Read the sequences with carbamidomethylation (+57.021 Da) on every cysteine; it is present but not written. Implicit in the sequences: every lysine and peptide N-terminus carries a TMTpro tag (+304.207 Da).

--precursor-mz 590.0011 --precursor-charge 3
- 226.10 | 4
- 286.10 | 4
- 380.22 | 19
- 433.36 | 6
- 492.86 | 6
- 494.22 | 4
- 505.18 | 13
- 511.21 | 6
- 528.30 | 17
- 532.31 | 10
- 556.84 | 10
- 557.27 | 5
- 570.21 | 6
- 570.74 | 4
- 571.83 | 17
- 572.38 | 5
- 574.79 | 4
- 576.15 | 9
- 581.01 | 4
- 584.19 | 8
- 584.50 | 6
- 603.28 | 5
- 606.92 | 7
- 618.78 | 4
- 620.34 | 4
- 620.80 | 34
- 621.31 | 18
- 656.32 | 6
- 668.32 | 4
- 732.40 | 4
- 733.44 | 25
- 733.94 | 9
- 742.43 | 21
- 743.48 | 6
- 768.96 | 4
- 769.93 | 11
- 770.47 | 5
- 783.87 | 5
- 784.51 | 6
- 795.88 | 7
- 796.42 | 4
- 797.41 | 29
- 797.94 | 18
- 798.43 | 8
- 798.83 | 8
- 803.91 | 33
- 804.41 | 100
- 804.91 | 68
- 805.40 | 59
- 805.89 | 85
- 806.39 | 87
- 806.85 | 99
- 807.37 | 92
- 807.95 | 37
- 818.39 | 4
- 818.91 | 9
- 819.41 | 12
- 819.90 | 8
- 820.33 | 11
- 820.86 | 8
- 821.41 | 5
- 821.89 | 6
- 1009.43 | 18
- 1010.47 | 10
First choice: QVARPQQQPQQR
How sure: 0.99
Lower-ranked matches: none in contention
Modified residues: only the fixed ones; Elemental formula: C68[13C]7H127N25[15N]2O22; Monoisotopic mass: 1766.9825 Da; Matched intensity: 23%; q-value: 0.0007; From protein: non-specific serine/threonine protein kinase (KY5_3134c, A0A291Q948); Position in protein: 417-428; Observed mass: 1766.981 Da
Interpreted peaks:
y2-NH3+: 286.10
b4++: 380.22
b1+: 433.36
b6++: 492.86
y8++: 505.18
y4-NH3+: 511.21
y4+: 528.30
b2+: 532.31
b7++: 556.84
p-H2O+++: 584.19
b3+: 603.28
y10++: 618.78
b8++: 620.80
y5+: 656.32
y11++: 668.32
b10++: 733.44
b4-NH3+: 742.43
b4-NH3+ isotope: 743.48
y6+: 784.51
b11++: 797.41
y8+: 1009.43
y8+ isotope: 1010.47

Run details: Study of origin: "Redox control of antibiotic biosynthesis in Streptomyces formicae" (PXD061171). organism=Streptomyces formicae. Sample details: material: whole-cell biomass; medium: SFM agar; time: 5 days growth. Protein cleavage by trypsin. The peptide ions were fragmented by CID; the mass spectrometer was Orbitrap Eclipse. The fragment scans are low resolution (about ±0.5 m/z).